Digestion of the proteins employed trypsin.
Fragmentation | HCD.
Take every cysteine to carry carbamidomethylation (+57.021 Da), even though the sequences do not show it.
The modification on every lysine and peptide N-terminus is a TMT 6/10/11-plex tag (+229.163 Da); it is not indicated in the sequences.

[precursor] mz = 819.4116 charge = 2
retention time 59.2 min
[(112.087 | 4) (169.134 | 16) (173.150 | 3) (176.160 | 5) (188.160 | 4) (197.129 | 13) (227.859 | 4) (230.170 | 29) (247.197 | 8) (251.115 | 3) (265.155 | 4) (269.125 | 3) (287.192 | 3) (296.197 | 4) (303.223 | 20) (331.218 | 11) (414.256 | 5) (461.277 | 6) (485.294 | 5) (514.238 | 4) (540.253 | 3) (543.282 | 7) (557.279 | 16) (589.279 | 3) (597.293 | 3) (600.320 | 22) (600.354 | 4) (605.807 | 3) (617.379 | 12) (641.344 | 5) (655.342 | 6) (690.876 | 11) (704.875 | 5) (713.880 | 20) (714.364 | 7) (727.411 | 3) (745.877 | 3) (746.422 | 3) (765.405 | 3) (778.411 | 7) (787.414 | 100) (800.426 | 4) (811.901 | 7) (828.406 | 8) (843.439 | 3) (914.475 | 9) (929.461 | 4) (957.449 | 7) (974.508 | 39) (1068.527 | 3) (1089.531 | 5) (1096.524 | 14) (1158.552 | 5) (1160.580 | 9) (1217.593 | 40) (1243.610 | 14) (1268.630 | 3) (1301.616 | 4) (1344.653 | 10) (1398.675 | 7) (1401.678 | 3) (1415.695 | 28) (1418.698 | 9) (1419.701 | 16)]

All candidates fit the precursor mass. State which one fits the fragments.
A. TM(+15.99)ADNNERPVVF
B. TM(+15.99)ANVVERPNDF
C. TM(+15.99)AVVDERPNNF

Answer A: TM(+15.99)ADNNERPVVF. Count of matched b and y ions: 9 for A, 3 for B and 3 for C.

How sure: 99%
What each peak is:
| m/z | ion |
|---|---|
| 112.087 | imm(R-NH3) |
| 230.170 | intact tag |
| 265.155 | y_2 |
| 303.223 | a_1 |
| 331.218 | b_1 |
| 414.256 | b_2-CH4SO |
| 461.277 | y_4 |
| 485.294 | b_3-CH4SO |
| 589.279 | b_8(2+) |
| 600.320 | b_4-CH4SO |
| 600.354 | y_5-NH3 |
| 617.379 | y_5 |
| 714.364 | b_5-CH4SO |
| 746.422 | y_6 |
| 787.414 | parent-CH4SO(2+) |
| 828.406 | b_6-CH4SO |
| 843.439 | y_7-NH3 |
| 957.449 | b_7-CH4SO |
| 974.508 | y_8 |
| 1089.531 | y_9 |
| 1160.580 | y_10 |
| 1243.610 | y_11-CH4SO |